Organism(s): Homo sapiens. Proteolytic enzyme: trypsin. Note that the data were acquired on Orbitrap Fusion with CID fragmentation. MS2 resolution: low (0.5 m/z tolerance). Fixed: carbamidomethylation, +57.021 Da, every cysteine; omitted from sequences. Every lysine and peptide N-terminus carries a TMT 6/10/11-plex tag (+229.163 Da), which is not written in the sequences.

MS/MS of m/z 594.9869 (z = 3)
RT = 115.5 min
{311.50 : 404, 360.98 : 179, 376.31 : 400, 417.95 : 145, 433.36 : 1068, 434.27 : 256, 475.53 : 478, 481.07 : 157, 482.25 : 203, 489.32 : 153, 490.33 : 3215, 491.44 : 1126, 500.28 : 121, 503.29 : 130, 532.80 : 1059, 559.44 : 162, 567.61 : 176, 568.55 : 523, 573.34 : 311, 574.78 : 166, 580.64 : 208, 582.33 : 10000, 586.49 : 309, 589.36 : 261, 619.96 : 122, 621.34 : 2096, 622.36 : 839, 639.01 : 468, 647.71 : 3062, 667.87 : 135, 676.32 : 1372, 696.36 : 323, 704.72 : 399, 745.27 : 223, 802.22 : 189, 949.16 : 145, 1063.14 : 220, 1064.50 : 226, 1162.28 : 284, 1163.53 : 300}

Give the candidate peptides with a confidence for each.
  TDEGLGFNVMGGK | 0.99

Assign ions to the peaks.
- y1, 376.31
- y2, 433.36
- y3, 490.33
- y4, 621.34
- b5, 745.27
- b7^2, 475.53
- b10^2, 647.71
- b11^2, 676.32
- y2 isotope, 434.27
- y4 isotope, 622.36

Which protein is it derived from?
Protein lin-7 homolog A (LIN7A, O14910), residues 114 to 126.

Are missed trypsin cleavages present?
Count: 0.